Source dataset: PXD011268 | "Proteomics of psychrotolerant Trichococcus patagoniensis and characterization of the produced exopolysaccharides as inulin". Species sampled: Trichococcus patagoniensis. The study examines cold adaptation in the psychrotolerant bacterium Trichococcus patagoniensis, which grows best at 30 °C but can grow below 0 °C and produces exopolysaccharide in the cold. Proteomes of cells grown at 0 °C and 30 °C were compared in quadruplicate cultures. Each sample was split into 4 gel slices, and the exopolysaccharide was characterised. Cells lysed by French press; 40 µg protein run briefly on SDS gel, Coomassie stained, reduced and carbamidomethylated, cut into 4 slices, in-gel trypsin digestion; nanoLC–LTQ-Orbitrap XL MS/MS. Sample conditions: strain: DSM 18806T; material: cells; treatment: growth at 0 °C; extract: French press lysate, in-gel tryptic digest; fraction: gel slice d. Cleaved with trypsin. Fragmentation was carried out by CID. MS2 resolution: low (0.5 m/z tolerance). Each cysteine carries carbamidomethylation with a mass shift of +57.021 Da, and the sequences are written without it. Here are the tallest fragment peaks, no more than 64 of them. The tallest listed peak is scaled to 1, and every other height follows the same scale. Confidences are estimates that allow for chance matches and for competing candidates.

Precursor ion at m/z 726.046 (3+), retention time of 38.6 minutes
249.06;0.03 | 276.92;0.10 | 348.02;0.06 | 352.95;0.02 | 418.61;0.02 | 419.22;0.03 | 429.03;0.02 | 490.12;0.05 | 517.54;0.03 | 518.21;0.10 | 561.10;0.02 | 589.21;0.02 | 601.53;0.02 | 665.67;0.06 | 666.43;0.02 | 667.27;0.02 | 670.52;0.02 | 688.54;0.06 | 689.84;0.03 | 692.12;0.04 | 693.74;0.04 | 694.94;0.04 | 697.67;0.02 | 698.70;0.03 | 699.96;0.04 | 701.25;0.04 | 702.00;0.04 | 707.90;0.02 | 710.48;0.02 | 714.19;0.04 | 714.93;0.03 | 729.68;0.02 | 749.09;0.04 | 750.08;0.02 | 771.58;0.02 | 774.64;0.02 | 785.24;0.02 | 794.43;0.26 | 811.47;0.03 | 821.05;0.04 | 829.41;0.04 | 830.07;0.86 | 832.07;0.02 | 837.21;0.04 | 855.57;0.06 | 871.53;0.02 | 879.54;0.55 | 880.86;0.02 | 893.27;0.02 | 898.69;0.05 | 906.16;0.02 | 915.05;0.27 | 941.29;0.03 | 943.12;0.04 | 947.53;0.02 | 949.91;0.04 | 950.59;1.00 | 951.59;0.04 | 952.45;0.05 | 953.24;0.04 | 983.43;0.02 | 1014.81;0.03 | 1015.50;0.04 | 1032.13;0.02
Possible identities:
1. FEAAVAEGAENSEELLKAAVK, very strong
Chemical formula: C95H154N24O34; Intensity explained: 68%; Observed mass: 2175.116 Da; Order not fixed by the main ion series: F1-E2, E7-K21
Fragment assignments:
y19++	950.59
y16++	830.07
y17++	879.54
y18++	915.05
y15++	794.43
b2+	276.92
b5+	518.21
b3+	348.02
a2+	249.06
b4+	419.22
y9-NH3+	983.43
b6+	589.21